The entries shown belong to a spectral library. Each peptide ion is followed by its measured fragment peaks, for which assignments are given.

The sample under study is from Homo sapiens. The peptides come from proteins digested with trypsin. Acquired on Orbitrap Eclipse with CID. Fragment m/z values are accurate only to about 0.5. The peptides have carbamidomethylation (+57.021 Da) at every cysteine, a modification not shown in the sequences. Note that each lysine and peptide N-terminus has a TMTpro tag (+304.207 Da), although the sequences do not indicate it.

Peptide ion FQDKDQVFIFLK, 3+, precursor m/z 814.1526
451.35  0.198 <y1>
452.43  0.083 <y1 isotope>
564.45  0.153 <y2>
621.90  0.313 <b5^2+>
686.13  0.159 <b6^2+>
695.46  0.151 <b3>
711.53  0.258 <y3>
735.36  0.460 <b7^2+>
736.01  0.187
760.64  0.251
765.15  0.290
785.91  0.096
792.50  0.097
795.09  0.098
797.48  0.082
824.64  0.096 <y4>
851.88  0.102
855.70  0.112
862.83  0.103
865.60  0.431 <b9^2+>
873.29  0.093
874.06  0.093
882.37  0.086
883.20  0.125
894.45  0.127
935.34  0.086
938.96  0.212 <b10^2+>
939.77  0.106
951.75  0.099
956.19  1.000
971.66  0.233 <y5>
995.66  0.218
997.07  0.245
1033.47  0.117
1140.50  0.198
1141.46  0.260
1142.50  0.347
1143.35  0.467
1144.22  0.093
1198.79  0.098 <y7>
P(correct): 99%